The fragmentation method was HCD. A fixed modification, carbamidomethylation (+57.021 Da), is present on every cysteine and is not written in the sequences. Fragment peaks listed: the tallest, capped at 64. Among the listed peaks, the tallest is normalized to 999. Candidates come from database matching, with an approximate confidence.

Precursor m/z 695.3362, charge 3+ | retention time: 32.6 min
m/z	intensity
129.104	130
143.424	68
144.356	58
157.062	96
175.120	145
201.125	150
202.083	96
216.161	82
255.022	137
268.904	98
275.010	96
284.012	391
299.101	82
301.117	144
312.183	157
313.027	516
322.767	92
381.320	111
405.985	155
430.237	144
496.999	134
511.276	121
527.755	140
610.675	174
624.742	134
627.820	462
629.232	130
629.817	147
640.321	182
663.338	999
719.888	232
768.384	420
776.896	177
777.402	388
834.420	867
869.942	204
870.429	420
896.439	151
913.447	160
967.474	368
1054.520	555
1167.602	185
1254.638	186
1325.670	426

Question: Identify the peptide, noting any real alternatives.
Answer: GSNSADNIASLSAQQEAQHR, firm

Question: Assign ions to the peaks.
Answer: 663.338 is y12++, 834.420 is y15++, 1054.520 is y9, 627.820 is y11++, 1325.670 is y12, 768.384 is y6, 967.474 is y8, 719.888 is y13++, 869.942 is y16++, 1254.638 is y11, 1167.602 is y10, 640.321 is y5, 776.896 is y14++, 913.447 is y17++, 312.183 is y2, 896.439 is y7, 201.125 is int(SL), 175.120 is y1, 301.117 is int(ADN), 527.755 is y9++, 629.232 is b7-NH3, 511.276 is y4, 202.083 is int(SN)

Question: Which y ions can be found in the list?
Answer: y1, y2, y4, y5, y6, y7, y8, y9, y10, y11, y12, y13, y14, y15, y16 and y17.

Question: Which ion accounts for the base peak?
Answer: At m/z 663.338 the ion is y12++, which denotes the last 12 residues (ASLSAQQEAQHR), charge 2+.

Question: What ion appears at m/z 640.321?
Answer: The signal at m/z 640.321 is annotated y5: the last 5 residues (EAQHR), charge 1+.

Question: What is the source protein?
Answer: NHS-like protein 2 (NHSL2, Q5HYW2), residues 533 to 552.